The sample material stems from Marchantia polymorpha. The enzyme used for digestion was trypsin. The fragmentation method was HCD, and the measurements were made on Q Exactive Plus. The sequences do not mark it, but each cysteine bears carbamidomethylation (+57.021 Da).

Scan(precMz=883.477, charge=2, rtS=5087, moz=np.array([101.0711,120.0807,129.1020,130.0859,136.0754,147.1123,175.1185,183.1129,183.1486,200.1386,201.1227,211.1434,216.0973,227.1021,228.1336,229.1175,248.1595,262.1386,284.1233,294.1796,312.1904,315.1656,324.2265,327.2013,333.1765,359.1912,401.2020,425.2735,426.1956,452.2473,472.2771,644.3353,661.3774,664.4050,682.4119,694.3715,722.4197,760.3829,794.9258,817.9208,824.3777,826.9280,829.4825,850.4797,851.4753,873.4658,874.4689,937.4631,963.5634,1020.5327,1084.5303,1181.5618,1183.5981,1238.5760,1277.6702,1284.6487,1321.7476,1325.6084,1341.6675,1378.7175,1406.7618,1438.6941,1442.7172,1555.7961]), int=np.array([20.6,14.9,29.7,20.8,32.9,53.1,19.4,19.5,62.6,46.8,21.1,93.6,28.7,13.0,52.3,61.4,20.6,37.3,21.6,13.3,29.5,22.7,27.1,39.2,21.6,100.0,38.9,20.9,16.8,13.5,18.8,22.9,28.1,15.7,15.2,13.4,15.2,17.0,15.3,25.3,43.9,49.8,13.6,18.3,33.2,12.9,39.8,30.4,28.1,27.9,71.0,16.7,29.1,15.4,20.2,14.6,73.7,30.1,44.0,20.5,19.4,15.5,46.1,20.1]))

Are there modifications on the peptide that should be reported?
Yes, it carries oxidation on M11.

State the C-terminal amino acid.
It is lysine (K).

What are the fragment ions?
147.11 y1; 248.16 y2; 824.38 y7; 937.46 y8; 1084.53 y9; 1183.60 y10; 1284.65 y11; 1341.67 y12; 1442.72 y13; 1555.80 y14; 826.93 y15^2; 211.14 b2; 324.23 b3; 425.27 b4; 682.41 b7; 829.48 b8; 129.10 y1-18; 130.09 y1-17; 760.38 y7-64; 873.47 y8-64; 1020.53 y9-64; 1277.67 y12-64; 1378.72 y13-64; 794.93 y15-64^2; 817.92 y15-18^2; 664.41 b7-18; 183.15 a2; 851.48 parent-64^2; 874.47 parent-18^2; 294.18 PLT-18 internal; 312.19 PLT internal; 120.08 F immonium

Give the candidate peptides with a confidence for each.
1. LPLTGTVFISM(ox)NDLTK 99%
Probably co-isolated: LDSQPELFIHIIPDK/2 at m/z 882.98, with 229.12 b2; 262.14 y2; 359.19 y3; 472.28 y4; 722.42 y6; 1321.75 y11; 1406.76 b12